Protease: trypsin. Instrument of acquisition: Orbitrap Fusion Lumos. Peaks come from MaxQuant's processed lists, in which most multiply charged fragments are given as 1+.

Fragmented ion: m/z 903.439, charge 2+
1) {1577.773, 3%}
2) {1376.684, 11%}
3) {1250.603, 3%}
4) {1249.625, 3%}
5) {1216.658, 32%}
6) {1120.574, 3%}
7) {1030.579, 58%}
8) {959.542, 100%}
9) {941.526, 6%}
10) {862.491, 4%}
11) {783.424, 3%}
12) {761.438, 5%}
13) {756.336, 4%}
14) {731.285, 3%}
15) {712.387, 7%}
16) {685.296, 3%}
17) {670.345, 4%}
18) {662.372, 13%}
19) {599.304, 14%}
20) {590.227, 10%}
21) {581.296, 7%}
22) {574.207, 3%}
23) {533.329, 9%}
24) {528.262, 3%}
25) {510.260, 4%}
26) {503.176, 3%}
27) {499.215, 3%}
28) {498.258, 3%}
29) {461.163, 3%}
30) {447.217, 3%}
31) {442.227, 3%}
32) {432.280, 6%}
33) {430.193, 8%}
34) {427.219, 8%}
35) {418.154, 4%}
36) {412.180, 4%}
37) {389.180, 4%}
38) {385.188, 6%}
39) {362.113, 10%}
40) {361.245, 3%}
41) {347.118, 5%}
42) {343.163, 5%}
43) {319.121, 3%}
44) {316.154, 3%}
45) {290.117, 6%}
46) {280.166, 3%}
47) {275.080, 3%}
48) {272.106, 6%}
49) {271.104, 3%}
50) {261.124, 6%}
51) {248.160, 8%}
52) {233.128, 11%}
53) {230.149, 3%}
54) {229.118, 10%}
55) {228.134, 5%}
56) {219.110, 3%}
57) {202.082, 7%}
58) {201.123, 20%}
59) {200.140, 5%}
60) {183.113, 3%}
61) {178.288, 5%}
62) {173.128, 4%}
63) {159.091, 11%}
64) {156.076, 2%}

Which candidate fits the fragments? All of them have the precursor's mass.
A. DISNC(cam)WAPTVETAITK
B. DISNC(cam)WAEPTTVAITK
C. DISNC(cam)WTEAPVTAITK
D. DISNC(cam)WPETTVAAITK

The peptide is DISNC(cam)WAPTVETAITK (A). Matched fragment ions of the b and y series: 16 for A, 12 for B, 12 for C and 11 for D.

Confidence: very high, 99%
Peak annotations: {"159.091": "imm. W", "201.123": "a2", "202.082": "internal-SN", "229.118": "b2", "230.149": "y2-H2O", "248.160": "y2", "275.080": "internal-NC(cam)", "316.154": "b3", "319.121": "internal-C(cam)W-CO", "347.118": "internal-C(cam)W", "361.245": "y3", "362.113": "internal-SNC(cam)", "412.180": "b4-H2O", "418.154": "internal-C(cam)WA", "427.219": "internal-PTVE", "430.193": "b4", "432.280": "y4", "461.163": "internal-NC(cam)W", "533.329": "y5", "590.227": "b5", "599.304": "internal-PTVETA", "662.372": "y6", "761.438": "y7", "862.491": "y8", "941.526": "y9-H2O", "959.542": "y9", "1030.579": "y10", "1216.658": "y11", "1376.684": "y12", "1577.773": "y14"}